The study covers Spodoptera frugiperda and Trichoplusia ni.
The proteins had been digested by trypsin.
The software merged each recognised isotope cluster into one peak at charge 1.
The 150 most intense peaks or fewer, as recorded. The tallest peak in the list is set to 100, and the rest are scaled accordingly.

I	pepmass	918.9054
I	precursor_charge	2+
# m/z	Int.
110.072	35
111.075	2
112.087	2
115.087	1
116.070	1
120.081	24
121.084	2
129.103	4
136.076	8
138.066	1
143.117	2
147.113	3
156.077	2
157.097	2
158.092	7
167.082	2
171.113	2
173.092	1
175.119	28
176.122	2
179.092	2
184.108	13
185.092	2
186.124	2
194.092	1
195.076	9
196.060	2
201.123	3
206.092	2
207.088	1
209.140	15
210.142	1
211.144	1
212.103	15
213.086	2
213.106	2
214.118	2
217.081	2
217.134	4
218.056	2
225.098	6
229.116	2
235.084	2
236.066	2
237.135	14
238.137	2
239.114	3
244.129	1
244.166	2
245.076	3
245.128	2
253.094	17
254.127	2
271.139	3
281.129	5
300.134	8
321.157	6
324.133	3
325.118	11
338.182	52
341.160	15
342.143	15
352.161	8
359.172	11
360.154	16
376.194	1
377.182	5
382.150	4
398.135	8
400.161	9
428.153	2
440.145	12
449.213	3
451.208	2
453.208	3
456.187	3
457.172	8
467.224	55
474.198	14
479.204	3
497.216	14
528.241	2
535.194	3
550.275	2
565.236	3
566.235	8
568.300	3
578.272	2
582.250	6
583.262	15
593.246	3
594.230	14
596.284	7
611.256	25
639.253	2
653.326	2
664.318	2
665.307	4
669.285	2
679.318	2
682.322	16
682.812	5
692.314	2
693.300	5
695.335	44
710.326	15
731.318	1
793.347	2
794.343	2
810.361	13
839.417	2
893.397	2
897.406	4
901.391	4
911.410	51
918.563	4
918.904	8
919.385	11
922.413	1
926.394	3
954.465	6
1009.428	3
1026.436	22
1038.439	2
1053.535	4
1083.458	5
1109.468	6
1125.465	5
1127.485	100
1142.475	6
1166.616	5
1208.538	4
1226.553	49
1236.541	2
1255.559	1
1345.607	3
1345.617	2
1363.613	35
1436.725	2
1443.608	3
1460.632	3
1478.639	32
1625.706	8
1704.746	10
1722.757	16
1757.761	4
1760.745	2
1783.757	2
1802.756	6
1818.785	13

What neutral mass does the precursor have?
The calculation (m/z − 1.00728) × 2 returns 1835.796 Da.

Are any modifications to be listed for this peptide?
No, nothing to report.

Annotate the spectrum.
175.119 → y1 +R
338.182 → y2 +Y
467.224 → y3 +E
582.250 → y4 +D
695.335 → y5 +I
810.361 → y6 +D
911.410 → y7 +T
1026.436 → y8 +D
1127.485 → y9 +T
1226.553 → y10 +V
1363.613 → y11 +H
1478.639 → y12 +D
1625.706 → y13 +F
1722.757 → y14 +P
212.103 → b2 +NP
359.172 → b3 +F
474.198 → b4 +D
611.256 → b5 +H
710.326 → b6 +V
926.394 → b8 +TD
1142.475 → b10 +TD
1255.559 → b11 +I
158.092 → y1-17
321.157 → y2-17
449.213 → y3-18
893.397 → y7-18
1109.468 → y9-18
1208.538 → y10-18
1345.607 → y11-18
1460.632 → y12-18
1704.746 → y14-18
194.092 → b2-18
195.076 → b2-17
341.160 → b3-18
342.143 → b3-17
456.187 → b4-18
457.172 → b4-17
593.246 → b5-18
594.230 → b5-17
692.314 → b6-18
693.300 → b6-17
794.343 → b7-17
1009.428 → b9-18
184.108 → a2
583.262 → a5
918.904 → p^2+
201.123 → internal VT
209.140 → internal HV-28
217.081 → internal TD
217.134 → internal PF-28
225.098 → internal DH-28
229.116 → internal DI
237.135 → internal HV
245.076 → internal DE
245.128 → internal PF
253.094 → internal DH
352.161 → internal DHV
360.154 → internal PFD
400.161 → internal FDH
453.208 → internal DHVT
497.216 → internal PFDH
596.284 → internal PFDHV
110.072 → immonium H
112.087 → immonium R-17
120.081 → immonium F
136.076 → immonium Y
111.075 → immonium H iso1
121.084 → immonium F iso1
176.122 → y1 iso1
210.142 → internal HV-28 iso1
213.106 → b2 iso1
238.137 → internal HV iso1

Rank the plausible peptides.
NPFDHVTDTDIDEYR - 99%